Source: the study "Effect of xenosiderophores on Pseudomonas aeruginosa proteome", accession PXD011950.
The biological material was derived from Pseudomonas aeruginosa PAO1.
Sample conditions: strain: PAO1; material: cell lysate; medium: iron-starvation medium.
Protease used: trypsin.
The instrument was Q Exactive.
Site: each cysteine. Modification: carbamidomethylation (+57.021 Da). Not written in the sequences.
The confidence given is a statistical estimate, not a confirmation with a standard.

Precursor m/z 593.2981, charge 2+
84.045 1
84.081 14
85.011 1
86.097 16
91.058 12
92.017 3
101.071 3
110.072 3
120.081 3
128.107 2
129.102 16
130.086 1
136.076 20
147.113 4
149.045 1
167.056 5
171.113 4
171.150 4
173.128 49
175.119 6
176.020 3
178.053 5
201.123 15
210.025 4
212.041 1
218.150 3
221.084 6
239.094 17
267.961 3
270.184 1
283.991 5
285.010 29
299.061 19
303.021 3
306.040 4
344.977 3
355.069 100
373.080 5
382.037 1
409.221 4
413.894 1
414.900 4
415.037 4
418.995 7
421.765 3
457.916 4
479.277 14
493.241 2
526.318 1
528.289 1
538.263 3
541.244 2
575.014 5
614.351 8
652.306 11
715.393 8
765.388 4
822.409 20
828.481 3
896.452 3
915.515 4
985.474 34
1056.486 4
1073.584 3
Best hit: TVYGLNEYAR
Match probability: 0.99
Mods: none
Bonds covered: 7 of 9
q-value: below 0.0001
Species: Pseudomonas aeruginosa
Observed mass: 1184.582 Da
Assigned peaks: [(173.13, "a(2)"), (985.47, "y(8)"), (136.08, "imm Y"), (822.41, "y(7)"), (86.10, "imm L/I"), (201.12, "b(2)"), (652.31, "y(5)"), (175.12, "y(1)"), (409.22, "y(3)"), (765.39, "y(6)"), (538.26, "y(4)"), (493.24, "y(8)^2"), (84.05, "imm E-18")]
Probably co-isolated: LGTSLTPLGAEK, charge 2, m/z 593.84; its peaks: y(1) 147.11, b(2) 171.11, y(6) 614.35, y(8) 828.48, y(9) 915.52, y(11) 1073.58